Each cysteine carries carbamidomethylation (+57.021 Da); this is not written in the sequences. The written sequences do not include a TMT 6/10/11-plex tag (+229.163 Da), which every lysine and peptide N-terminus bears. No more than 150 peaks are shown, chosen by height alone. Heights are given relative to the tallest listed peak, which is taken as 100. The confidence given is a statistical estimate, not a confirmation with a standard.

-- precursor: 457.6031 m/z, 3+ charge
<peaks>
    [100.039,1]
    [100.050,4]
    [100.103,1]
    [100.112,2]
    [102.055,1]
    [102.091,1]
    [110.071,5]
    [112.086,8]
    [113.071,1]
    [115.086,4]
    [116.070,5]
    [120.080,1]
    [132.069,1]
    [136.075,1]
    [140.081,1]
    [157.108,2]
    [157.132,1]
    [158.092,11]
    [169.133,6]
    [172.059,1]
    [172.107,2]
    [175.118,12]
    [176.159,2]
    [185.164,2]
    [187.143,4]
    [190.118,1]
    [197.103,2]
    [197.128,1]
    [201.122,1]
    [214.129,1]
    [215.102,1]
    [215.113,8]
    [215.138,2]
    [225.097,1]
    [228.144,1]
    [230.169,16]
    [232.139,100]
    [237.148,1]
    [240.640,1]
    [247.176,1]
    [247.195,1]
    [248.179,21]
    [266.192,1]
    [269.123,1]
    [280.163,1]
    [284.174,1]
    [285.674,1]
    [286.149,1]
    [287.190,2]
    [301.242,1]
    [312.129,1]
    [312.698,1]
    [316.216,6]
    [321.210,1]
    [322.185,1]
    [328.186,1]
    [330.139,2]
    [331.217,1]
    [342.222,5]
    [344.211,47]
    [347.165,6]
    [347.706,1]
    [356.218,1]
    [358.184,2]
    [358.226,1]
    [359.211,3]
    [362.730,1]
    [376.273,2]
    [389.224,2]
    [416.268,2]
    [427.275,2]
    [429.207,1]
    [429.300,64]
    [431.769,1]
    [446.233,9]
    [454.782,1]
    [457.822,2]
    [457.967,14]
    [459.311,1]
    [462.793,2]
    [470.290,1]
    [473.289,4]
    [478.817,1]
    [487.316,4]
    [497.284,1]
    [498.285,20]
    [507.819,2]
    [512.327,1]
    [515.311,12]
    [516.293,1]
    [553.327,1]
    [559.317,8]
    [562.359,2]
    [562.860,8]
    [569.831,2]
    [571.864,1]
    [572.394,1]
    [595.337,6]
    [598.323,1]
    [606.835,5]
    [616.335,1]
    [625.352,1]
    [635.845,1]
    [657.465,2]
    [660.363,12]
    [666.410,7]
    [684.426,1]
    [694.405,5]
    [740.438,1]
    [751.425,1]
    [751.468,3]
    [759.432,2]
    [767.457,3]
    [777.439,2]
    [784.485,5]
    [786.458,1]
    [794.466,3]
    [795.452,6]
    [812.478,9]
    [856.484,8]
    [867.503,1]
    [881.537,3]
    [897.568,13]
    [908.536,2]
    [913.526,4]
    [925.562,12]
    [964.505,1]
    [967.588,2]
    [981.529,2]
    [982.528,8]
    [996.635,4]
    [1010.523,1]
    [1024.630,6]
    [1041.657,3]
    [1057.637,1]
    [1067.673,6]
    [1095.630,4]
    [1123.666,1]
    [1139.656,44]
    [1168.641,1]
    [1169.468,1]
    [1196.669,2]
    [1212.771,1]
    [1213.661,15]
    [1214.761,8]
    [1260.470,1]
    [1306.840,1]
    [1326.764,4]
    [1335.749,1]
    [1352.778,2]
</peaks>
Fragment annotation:
y1 +R: 175.118
y2 +G: 232.139
y3 +N(deam): 347.165
y4 +V: 446.233
y5 +I: 559.317
y5++: 280.163
y6 +T: 660.363
y7 +V: 759.432
y8 +P: 856.484
b1 +E: 359.211
b2 +R: 515.311
b4++ +PV: 356.218
b5 +T: 812.478
b6 +I: 925.562
b7 +V: 1024.630
b8 +N(deam): 1139.656
b9 +G: 1196.669
y1-H2O: 157.108
y1-NH3: 158.092
y2-H2O: 214.129
y2-NH3: 215.113
y3-NH3: 330.139
y4-NH3: 429.207
b2-NH3: 498.285
b3-NH3: 595.337
b4-NH3: 694.405
b4-NH3++: 347.706
b5-H2O: 794.466
b5-NH3: 795.452
b6-NH3: 908.536
a1: 331.217
a2: 487.316
a5: 784.485
a6: 897.568
a7: 996.635
int PV-CO: 169.133
int TI-CO: 187.143
int PV: 197.128
int VT: 201.122
int VN(deam): 215.102
int TI: 215.138
int IVN(deam): 328.186
int PVTIVN(deam): 625.352
Imm-E: 102.055
Imm-R-NH3: 112.086
whole tag: 230.169
Possible identities: {"ERPVTIVN(deam)GR": 0.99}
Monoisotopic mass: 1369.7881 Da
Matched intensity: 52%
Protein match: Mannosylglycerate hydrolase MGH1-like glycoside hydrolase domain-containing protein (NEMVEDRAFT_v1g208515, A7S8Q7)
Position in protein: 770-779
Taxon: Nematostella vectensis
Residues the ladder does not order: none

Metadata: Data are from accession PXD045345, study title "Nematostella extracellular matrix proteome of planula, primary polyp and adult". Origin (species): Nematostella vectensis. Sample conditions: material: decellularized mesoglea (extracellular matrix). Protease: trypsin. Spectrometer: Q Exactive.